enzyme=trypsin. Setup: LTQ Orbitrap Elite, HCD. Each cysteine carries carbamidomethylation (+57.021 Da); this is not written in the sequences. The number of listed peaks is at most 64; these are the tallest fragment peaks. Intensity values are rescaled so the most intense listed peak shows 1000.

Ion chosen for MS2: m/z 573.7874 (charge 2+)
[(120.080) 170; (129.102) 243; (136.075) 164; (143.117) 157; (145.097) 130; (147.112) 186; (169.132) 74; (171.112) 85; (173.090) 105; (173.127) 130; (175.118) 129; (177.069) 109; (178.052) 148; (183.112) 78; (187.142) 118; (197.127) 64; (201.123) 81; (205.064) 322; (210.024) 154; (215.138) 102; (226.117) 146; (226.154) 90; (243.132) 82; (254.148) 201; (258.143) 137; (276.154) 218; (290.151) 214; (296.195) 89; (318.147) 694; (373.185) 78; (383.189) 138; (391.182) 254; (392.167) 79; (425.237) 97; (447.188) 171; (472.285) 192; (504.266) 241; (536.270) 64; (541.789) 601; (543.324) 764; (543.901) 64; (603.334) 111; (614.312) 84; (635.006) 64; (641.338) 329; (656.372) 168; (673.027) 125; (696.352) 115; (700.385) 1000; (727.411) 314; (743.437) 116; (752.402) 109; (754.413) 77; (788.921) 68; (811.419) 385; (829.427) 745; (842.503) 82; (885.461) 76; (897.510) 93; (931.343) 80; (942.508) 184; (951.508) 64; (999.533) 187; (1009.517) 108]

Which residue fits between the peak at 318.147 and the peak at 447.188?
A residue mass of 129.043, that of glutamate (E), matches the observed gap of 129.041.

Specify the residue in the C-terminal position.
Lysine [K].

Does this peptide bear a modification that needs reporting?
Yes. What should be reported: oxidation on M1.

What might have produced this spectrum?
M(+15.99)GIEPVIDEK
Conf.: confident, 99%

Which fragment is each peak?
  700.385 y6
  829.427 y7
  318.147 b3
  541.789 parent-CH4SO(2+)
  811.419 y7-H2O
  205.064 b2
  391.182 y3
  129.102 y1-H2O
  504.266 y4
  276.154 y2
  290.151 a3
  254.148 b3-CH4SO
  999.533 y9
  147.112 y1
  942.508 y8
  447.188 b4
  143.117 internal GI-CO
  383.189 b4-CH4SO
  258.143 y2-H2O
  603.334 y5
  177.069 a2
  215.138 internal IE-CO
  425.237 internal PVID
  171.112 internal GI
  243.132 internal IE
  169.132 internal PV-CO
  197.127 internal PV

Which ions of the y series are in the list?
y1, y2, y3, y4, y5, y6, y7, y8 and y9.

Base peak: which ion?
The peak at m/z 700.385 is the ion y6, which here means the last 6 residues (PVIDEK), charge 1+.

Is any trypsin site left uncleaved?
Count: 0.